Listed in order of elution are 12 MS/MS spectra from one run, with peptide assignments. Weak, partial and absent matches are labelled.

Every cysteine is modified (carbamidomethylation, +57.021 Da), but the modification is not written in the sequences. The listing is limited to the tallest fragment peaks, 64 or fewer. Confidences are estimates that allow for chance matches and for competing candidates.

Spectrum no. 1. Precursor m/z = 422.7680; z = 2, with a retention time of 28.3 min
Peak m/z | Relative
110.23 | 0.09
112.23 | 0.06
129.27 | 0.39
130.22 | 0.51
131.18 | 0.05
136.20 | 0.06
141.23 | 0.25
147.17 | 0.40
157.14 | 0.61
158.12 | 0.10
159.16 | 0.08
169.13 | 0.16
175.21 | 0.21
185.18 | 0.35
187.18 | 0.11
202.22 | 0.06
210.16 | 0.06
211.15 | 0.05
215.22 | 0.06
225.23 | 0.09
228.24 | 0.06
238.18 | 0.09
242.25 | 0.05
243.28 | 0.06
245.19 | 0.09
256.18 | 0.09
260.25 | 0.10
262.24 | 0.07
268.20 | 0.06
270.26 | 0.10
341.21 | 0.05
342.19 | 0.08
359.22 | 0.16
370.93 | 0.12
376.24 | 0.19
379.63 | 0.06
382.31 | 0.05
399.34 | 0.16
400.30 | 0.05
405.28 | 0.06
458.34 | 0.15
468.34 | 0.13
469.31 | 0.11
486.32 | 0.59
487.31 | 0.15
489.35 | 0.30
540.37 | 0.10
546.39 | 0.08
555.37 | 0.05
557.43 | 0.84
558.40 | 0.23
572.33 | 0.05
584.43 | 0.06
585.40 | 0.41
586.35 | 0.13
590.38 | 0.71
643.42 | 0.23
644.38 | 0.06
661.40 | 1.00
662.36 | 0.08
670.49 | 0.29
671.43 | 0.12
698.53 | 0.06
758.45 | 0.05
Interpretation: RLESVLK (confidence 65%)
Ions assigned: 486.32 is b4 | 585.40 is b5 | 147.17 is y1 | 129.27 is a1 or y1-H2O | 670.49 is y6-H2O or a6 | 399.34 is b3 | 359.22 is y3 | 458.34 is a4 | 487.31 is b4 13C | 586.35 is b5 13C | 468.34 is b4-H2O | 270.26 is b2 | 260.25 is y2 | 243.28 is y2-NH3 | 698.53 is b6 | 400.30 is b3 13C | 382.31 is b3-NH3

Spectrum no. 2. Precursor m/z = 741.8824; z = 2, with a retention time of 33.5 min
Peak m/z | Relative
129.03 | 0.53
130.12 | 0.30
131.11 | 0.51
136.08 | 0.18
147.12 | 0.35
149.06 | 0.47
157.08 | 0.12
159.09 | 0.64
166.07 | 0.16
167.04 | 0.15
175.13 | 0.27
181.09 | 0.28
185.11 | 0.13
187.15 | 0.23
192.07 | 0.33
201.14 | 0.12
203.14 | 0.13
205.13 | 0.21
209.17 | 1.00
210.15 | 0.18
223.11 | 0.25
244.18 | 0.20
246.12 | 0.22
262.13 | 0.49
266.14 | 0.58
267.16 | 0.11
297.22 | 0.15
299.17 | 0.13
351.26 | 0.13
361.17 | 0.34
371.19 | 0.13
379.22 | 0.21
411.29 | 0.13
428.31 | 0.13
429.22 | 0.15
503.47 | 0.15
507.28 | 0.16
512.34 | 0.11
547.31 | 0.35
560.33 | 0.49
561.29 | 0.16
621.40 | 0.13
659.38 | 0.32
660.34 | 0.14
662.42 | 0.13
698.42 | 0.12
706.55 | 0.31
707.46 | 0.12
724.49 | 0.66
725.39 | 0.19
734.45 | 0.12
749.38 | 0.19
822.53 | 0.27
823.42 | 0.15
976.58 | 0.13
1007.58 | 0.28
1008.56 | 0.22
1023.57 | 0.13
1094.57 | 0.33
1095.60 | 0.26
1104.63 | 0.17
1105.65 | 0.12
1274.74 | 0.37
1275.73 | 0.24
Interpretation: AHGIQNISDSVVDK (confidence 99%)
From protein: Pentacotripeptide-repeat region of PRORP domain-containing protein (Tb11.02.5120, Q384U4)
Protein positions: 900-913
Ions assigned: 209.17 is b2 | 266.14 is b3 | 129.03 is y1-H2O | 262.13 is y2 | 1274.74 is y12 | 147.12 is y1 | 547.31 is y5 | 361.17 is y3 | 706.55 is y13 2+ | 181.09 is a2 | 1275.73 is y12 13C | 379.22 is b4 | 244.18 is y2-H2O | 749.38 is y7 | 1104.63 is y10 or b11-H2O | 507.28 is b5 | 976.58 is y9 | 621.40 is b6 | 411.29 is b8 2+ | 351.26 is a4 | 1023.57 is b10 | 662.42 is y6 | 734.45 is b7 | 512.34 is b10 2+

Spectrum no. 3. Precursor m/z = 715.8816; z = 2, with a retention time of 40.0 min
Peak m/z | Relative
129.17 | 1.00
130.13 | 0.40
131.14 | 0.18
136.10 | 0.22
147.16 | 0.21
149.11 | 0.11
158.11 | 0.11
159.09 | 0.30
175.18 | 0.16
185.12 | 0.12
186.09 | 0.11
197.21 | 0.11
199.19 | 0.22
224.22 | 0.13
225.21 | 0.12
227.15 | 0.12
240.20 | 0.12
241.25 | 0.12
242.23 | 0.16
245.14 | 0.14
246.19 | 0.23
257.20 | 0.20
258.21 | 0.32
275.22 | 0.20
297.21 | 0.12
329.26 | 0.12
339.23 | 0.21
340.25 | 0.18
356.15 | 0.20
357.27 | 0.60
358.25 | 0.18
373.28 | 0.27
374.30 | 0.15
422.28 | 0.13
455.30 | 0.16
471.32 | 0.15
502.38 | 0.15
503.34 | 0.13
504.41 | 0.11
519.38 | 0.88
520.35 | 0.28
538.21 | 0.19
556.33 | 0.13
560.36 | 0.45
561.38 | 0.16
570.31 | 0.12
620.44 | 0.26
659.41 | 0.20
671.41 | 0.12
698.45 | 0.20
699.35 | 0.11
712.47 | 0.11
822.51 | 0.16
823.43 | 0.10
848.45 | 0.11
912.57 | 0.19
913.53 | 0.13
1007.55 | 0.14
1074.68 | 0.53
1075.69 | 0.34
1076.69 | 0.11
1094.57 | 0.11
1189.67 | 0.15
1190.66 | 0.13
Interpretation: KLDPEEVTPFQK (confidence 99%)
From protein: RNA-editing substrate-binding complex 8 protein HEAT repeats domain-containing protein (Tb10.6k15.0160, Q389W5)
Protein positions: 64-75
Ions assigned: 129.17 is y1-H2O | 519.38 is y4 | 357.27 is b3 | 1074.68 is y9 | 1075.69 is y9 13C | 258.21 is y2-NH3 | 520.35 is y4 13C | 620.44 is y5 | 339.23 is b3-H2O | 147.16 is y1 | 275.22 is y2 | 257.20 is y2-H2O | 912.57 is b8 | 358.25 is b3 13C | 242.23 is b2 | 1189.67 is y10 | 502.38 is y4-NH3 | 1190.66 is y10 13C | 224.22 is b2-H2O | 422.28 is y3 | 913.53 is b8 13C | 329.26 is a3 | 848.45 is y7 | 712.47 is b6

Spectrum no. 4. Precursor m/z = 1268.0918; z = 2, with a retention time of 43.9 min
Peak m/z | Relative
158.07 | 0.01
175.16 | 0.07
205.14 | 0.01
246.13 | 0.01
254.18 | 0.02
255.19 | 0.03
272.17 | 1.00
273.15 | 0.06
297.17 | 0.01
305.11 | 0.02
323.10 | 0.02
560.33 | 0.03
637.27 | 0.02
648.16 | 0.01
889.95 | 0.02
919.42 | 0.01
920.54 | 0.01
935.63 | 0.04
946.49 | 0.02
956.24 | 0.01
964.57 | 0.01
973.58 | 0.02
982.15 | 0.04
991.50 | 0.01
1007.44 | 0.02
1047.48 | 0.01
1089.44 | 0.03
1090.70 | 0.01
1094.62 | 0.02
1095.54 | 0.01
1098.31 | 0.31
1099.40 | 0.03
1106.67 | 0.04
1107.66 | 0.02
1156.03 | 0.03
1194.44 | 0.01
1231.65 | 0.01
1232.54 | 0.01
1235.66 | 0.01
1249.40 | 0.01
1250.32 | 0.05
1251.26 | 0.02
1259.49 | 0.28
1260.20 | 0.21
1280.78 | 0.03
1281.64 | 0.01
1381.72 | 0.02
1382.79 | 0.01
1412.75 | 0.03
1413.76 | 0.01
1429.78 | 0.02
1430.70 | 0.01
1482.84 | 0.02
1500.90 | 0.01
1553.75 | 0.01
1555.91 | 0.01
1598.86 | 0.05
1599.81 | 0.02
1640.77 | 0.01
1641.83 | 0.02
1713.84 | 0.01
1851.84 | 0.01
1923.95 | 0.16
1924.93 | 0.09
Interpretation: QPDPIDRDVTYEPSGVESYDPR (confidence 90%)
From protein: Acetyl-CoA carboxylase, putative (Tb08.10K10.720, Q57YR7)
Protein positions: 1773-1794
Ions assigned: 272.17 is y2 | 1098.31 is y19 2+ | 1259.49 is p-H2O 2+ | 175.16 is y1 | 1598.86 is y14 | 1106.67 is y10 | 935.63 is y16 2+ | 255.19 is y2-NH3 | 1156.03 is y20 2+ | 1412.75 is b12-NH3 | 1599.81 is y14 13C | 1429.78 is b12 | 1107.66 is y10 13C | 1430.70 is b12 13C | 1413.76 is b12-NH3 13C

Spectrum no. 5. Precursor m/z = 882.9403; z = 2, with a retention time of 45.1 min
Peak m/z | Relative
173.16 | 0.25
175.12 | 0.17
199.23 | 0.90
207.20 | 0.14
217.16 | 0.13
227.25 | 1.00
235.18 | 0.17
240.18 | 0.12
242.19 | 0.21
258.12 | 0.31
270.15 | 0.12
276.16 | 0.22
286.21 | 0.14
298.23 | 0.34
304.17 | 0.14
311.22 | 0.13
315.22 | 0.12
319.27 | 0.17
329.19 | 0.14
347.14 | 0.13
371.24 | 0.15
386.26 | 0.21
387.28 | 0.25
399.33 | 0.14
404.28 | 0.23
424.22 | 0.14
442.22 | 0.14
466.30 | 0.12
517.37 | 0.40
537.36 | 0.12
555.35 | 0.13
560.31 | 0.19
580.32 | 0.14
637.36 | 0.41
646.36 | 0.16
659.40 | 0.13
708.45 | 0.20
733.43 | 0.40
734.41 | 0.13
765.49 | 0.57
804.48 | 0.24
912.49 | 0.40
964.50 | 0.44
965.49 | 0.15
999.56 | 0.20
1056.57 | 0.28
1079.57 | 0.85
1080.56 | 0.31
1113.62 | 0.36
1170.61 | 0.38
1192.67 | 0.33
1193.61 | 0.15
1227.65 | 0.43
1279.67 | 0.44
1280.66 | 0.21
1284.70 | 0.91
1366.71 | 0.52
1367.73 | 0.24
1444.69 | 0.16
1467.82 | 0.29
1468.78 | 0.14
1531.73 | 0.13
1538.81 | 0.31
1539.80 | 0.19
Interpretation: LLATSSIDCASELQEK (confidence 99%)
From protein: Uncharacterized protein (Tb10.26.0630, Q389K6)
Protein positions: 635-650
Ions assigned: 227.25 is b2 | 199.23 is a2 | 1079.57 is y9 | 1366.71 is y12 | 964.50 is y8 | 1279.67 is y11 | 517.37 is y4 | 733.43 is y6 | 298.23 is b3 | 1192.67 is y10 | 1538.81 is y14 | 1080.56 is y9 13C | 1467.82 is y13 | 387.28 is y3-NH3 | 804.48 is y7 | 1367.73 is y12 13C | 404.28 is y3 | 276.16 is y2 | 1280.66 is y11 13C | 386.26 is y3-H2O | 1539.80 is y14 13C | 646.36 is y5 | 1193.61 is y10 13C | 371.24 is a4 | 965.49 is y8 13C | 399.33 is b4 | 1468.78 is y13 13C | 734.41 is y6 13C | 555.35 is b6-H2O | 270.15 is a3

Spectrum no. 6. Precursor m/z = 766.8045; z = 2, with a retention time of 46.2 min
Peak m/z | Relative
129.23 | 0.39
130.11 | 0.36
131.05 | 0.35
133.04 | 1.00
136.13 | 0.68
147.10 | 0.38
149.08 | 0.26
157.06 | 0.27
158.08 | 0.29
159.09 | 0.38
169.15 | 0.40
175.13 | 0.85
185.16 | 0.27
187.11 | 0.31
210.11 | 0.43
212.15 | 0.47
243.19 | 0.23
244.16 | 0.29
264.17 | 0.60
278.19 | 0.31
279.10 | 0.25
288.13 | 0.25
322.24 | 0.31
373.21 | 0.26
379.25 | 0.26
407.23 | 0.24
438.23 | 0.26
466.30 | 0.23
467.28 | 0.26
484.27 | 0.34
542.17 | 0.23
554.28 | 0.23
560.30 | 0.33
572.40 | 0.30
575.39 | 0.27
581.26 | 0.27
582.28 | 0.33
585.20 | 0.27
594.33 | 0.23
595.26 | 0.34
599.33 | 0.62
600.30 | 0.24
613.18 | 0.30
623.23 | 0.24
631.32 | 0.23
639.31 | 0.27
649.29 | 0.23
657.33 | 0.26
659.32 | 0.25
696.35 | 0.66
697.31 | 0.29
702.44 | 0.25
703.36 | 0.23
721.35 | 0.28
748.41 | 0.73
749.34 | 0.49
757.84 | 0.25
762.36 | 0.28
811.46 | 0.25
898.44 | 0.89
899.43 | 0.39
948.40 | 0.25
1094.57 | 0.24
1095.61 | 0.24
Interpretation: ADPNGSQDYFSSMN (confidence 98%)
From protein: thioredoxin-dependent peroxiredoxin (Tb09.160.4250, Q38EX8)
Protein positions: 186-199
Ions assigned: 133.04 is y1 | 748.41 is y6 | 136.13 is imm(Y) | 264.17 is y2 | 169.15 is b2-H2O | 159.09 is a2 | 187.11 is b2 | 585.20 is y5 | 438.23 is y4 or b5-NH3 | 757.84 is p-H2O 2+ | 948.40 is b9 | 1095.61 is b10 | 542.17 is b6

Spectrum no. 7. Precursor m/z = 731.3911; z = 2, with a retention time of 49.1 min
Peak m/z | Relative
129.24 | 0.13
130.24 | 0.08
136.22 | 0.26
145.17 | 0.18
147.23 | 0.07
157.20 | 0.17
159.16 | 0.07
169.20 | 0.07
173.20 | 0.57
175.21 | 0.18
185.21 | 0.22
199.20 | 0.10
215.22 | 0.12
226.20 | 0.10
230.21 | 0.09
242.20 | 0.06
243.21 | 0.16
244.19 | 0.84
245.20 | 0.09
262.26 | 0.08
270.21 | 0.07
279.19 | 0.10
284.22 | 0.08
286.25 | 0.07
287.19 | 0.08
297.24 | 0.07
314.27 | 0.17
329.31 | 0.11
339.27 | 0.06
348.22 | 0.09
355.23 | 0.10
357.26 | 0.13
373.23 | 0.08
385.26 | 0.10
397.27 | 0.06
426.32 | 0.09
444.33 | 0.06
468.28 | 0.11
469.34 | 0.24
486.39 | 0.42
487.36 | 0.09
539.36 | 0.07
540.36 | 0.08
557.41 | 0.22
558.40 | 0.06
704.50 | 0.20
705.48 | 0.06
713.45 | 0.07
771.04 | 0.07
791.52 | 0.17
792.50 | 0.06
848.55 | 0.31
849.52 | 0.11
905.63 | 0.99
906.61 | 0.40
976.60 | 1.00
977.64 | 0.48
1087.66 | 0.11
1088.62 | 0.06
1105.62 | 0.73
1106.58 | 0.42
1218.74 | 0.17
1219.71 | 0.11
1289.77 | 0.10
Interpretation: TAALEAGGSFAPLTR (confidence 99%)
From protein: Kinetoplast-associated protein, putative (Tb08.10K10.440, Q57YV4)
Protein positions: 154-168
Ions assigned: 976.60 is y10 | 905.63 is y9 | 244.19 is b3 | 1105.62 is y11 | 173.20 is b2 | 977.64 is y10 13C | 486.39 is y4 or b5 | 1106.58 is y11 13C | 906.61 is y9 13C | 848.55 is y8 | 469.34 is y4-NH3 or b5-NH3 | 557.41 is b6 or y5 | 704.50 is y6 | 175.21 is y1 | 145.17 is a2 | 791.52 is y7 | 1218.74 is y12 | 157.20 is y1-H2O | 357.26 is b4 | 1087.66 is y11-H2O | 849.52 is y8 13C | 329.31 is a4 | 468.28 is b5-H2O | 1219.71 is y12 13C | 1289.77 is y13 | 226.20 is b3-H2O | 539.36 is b6-H2O | 339.27 is b4-H2O | 444.33 is y9-H2O 2+ | 792.50 is y7 13C | 705.48 is y6 13C

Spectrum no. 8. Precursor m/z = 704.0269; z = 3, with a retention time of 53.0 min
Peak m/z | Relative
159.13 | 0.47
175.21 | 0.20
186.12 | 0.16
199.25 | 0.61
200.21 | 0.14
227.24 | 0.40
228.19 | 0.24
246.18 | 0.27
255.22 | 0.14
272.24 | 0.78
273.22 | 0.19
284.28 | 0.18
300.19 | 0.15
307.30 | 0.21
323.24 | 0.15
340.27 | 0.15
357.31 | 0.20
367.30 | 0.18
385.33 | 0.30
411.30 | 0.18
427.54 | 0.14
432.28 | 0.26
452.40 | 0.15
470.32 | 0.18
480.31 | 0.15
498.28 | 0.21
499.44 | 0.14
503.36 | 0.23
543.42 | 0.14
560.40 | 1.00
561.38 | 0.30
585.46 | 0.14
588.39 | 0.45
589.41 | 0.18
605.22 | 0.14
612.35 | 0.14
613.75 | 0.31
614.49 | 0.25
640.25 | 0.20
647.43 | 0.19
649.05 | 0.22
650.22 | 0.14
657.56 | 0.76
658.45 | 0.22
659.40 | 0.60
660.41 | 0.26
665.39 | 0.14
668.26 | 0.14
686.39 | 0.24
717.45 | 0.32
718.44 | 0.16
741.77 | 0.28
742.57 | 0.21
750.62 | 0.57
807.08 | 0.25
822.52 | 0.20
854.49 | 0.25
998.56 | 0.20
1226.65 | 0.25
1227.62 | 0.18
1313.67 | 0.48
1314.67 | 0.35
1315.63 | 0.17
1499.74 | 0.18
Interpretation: LLTGLLWSGGNGSHEGVCPR (confidence 99%)
From protein: Uncharacterized protein (Tb10.26.0440, Q389J4)
Protein positions: 862-881
Ions assigned: 272.24 is y2 | 657.56 is y13 2+ | 199.25 is a2 | 750.62 is y14 2+ | 1313.67 is y13 | 159.13 is imm(W) | 588.39 is y5 | 227.24 is b2 | 1314.67 is y13 13C | 717.45 is y6 | 613.75 is y12 2+ | 385.33 is b4 | 432.28 is y3 | 807.08 is y15 2+ | 1226.65 is y12 | 854.49 is y7 | 498.28 is b5 | 175.21 is y1 | 357.31 is a4 | 998.56 is y9 | 1227.62 is y12 13C | 1499.74 is y14 | 367.30 is b4-H2O | 589.41 is y5 13C | 718.44 is y6 13C | 480.31 is b5-H2O | 585.46 is y11 2+ or b12 2+ | 255.22 is y2-NH3

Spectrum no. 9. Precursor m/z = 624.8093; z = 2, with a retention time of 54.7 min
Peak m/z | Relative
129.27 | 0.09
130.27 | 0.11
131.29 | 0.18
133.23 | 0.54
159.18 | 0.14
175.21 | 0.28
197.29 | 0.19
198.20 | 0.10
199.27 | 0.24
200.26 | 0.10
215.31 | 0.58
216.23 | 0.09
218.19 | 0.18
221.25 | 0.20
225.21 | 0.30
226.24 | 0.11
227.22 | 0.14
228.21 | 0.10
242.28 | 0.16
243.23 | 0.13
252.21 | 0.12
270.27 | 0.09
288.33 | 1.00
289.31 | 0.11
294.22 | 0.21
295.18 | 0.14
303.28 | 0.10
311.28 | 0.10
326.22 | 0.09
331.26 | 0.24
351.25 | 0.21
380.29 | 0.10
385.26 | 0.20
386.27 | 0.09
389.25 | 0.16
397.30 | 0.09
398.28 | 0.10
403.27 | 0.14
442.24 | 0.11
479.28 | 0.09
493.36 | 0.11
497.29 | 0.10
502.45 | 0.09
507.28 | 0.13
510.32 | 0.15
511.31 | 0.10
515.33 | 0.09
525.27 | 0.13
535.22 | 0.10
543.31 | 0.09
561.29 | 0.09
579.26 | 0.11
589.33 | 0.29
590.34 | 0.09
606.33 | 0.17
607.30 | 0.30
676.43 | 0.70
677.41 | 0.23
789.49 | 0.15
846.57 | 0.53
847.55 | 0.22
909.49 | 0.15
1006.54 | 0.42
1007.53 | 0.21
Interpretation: ELCGISWDIR (confidence 99%)
From protein: Uncharacterized protein (Tb07.27E10.630, Q57ZF7)
Protein positions: 397-406
Ions assigned: 288.33 is y2 | 676.43 is y5 | 215.31 is a2 | 846.57 is y7 | 1006.54 is y8 | 225.21 is b2-H2O | 589.33 is y4 | 175.21 is y1 | 677.41 is y5 13C | 847.55 is y7 13C | 1007.53 is y8 13C | 385.26 is b3-H2O or y3-H2O | 789.49 is y6 | 403.27 is b3 or y3 | 159.18 is imm(W) | 243.23 is b2 | 442.24 is b4-H2O | 270.27 is y2-H2O | 590.34 is y4 13C

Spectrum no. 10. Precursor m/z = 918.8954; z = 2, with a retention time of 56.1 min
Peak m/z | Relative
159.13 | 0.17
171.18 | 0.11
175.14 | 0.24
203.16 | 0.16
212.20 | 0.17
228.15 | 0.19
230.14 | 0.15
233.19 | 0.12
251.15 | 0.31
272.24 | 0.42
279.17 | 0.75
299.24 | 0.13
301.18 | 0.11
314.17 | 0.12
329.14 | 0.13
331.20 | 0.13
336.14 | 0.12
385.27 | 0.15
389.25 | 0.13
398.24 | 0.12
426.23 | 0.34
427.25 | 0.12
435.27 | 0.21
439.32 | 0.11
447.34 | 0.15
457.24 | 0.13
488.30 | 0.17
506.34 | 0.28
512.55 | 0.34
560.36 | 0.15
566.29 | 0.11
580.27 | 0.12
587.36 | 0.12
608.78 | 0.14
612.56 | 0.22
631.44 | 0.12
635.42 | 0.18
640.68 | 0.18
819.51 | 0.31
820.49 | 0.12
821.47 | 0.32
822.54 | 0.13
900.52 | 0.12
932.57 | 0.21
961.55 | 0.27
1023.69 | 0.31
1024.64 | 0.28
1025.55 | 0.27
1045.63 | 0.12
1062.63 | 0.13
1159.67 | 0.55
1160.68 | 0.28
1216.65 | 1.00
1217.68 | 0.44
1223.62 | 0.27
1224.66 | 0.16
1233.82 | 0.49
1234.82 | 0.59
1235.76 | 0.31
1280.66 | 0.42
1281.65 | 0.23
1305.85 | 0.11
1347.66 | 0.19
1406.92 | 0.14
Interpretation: YDFMGPTGM(ox)WEAYPR (confidence 99%)
From protein: Uncharacterized protein (TB927.1.4230, Q4GYF5)
Protein positions: 176-190
Ions assigned: 279.17 is b2 | 272.24 is y2 | 1280.66 is y11 | 426.23 is b3 | 821.47 is y6 | 251.15 is a2 | 506.34 is y4 | 1223.62 is y10 | 1025.55 is y8 | 175.14 is y1 | 1281.65 is y11 13C | 612.56 is y10 2+ | 435.27 is y3 | 635.42 is y5 | 159.13 is imm(W) | 488.30 is y4-H2O | 1224.66 is y10 13C | 822.54 is y6 13C | 398.24 is a3 | 427.25 is b3 13C

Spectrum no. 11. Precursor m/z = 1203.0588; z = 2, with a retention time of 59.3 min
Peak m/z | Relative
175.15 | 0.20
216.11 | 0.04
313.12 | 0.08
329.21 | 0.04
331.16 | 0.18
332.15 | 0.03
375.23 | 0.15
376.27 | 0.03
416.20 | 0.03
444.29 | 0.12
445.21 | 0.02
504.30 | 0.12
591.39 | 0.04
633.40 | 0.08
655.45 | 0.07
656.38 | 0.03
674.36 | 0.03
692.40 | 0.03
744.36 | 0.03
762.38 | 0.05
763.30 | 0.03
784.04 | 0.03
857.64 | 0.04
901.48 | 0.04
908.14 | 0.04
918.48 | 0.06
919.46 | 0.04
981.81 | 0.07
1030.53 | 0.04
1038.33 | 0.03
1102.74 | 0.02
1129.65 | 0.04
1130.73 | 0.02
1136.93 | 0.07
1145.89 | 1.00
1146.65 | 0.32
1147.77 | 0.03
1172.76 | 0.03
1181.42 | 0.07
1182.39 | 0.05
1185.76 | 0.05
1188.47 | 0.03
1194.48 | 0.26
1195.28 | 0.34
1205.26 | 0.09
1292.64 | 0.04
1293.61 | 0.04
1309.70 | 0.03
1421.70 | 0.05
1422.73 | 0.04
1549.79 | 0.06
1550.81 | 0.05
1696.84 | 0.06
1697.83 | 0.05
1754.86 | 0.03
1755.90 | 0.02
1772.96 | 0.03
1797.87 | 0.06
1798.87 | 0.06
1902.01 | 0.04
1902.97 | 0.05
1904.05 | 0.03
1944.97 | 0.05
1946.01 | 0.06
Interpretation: DSQIFTFQEYVEREEEAER (confidence 99%)
From protein: Electon transport protein SCO1/SCO2, putative (Tb09.160.1140, Q38FS2)
Protein positions: 34-52
Ions assigned: 1145.89 is y18 2+ | 175.15 is y1 or a2 | 331.16 is b3 | 375.23 is y3 | 444.29 is b4 | 504.30 is y4 | 313.12 is b3-H2O | 633.40 is y5 | 655.45 is y10 2+ | 1797.87 is y14-NH3 | 918.48 is y7 | 1696.84 is y13-NH3 | 1549.79 is y12-NH3 | 1798.87 is y14-NH3 13C | 1946.01 is y15-NH3 13C | 1421.70 is y11-NH3 | 762.38 is y6 | 1902.97 is b15 13C | 1697.83 is y13-NH3 13C | 1944.97 is y15-NH3 | 1550.81 is y12-NH3 13C | 857.64 is y13 2+ | 591.39 is b5 | 1030.53 is y8-NH3 | 1902.01 is b15 | 1422.73 is y11-NH3 13C | 1292.64 is y10-NH3 | 1129.65 is y9-NH3 | 1293.61 is y10-NH3 13C | 919.46 is y7 13C | 908.14 is y14 2+ | 901.48 is y7-NH3 | 674.36 is b6-H2O | 1754.86 is b14-H2O | 784.04 is y12 2+ | 1772.96 is b14 | 1309.70 is y10 | 416.20 is a4 | 692.40 is b6 | 763.30 is y6 13C | 376.27 is y3 13C | 744.36 is y6-H2O | 445.21 is b4 13C | 1130.73 is y9-NH3 13C

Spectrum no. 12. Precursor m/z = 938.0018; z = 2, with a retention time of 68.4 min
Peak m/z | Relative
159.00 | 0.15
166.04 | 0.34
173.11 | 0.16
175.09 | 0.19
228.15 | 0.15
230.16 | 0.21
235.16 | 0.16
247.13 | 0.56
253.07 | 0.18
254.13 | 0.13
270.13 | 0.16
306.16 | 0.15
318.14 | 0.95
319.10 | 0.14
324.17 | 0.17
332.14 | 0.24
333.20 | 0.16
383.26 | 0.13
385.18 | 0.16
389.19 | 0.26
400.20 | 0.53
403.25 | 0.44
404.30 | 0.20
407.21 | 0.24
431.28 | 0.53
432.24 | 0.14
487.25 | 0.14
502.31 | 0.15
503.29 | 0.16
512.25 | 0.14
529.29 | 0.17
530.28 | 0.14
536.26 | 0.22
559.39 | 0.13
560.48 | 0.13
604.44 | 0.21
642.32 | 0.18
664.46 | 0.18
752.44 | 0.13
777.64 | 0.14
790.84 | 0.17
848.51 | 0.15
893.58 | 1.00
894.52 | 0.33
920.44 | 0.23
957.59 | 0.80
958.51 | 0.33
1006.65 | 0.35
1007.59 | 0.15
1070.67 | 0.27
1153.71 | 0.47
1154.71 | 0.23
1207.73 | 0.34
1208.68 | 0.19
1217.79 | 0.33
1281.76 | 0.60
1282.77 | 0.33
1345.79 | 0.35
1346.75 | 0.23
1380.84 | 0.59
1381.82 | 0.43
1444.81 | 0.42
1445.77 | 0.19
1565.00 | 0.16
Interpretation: VM(ox)AIVQFLPM(ox)ALEGPAR (confidence 99%)
Ions assigned: 318.14 is b3 | 957.59 is y9 | 247.13 is b2 | 431.28 is b4 | 400.20 is y4 | 403.25 is a4 | 1444.81 is y13 | 1345.79 is y12 | 958.51 is y9 13C | 1217.79 is y11 | 1070.67 is y10 | 1445.77 is y13 13C | 175.09 is y1 | 642.32 is y6 | 529.29 is y5 | 228.15 is y2-H2O | 502.31 is a5 | 432.24 is b4 13C | 512.25 is b5-H2O or y5-NH3 | 383.26 is y4-NH3

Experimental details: Material from Trypanosoma brucei was analysed. Conditions of this sample: strain: procyclic form 29-13; material: mitochondrial extract; extract: streptavidin pulldown of biotinylated proteins; genotype: RESC6-TurboID, RESC14 RNAi. The proteins were cleaved with trypsin. The instrument in this experiment was Orbitrap Fusion Lumos; ions were fragmented by HCD. MS2 resolution: low (0.5 m/z tolerance).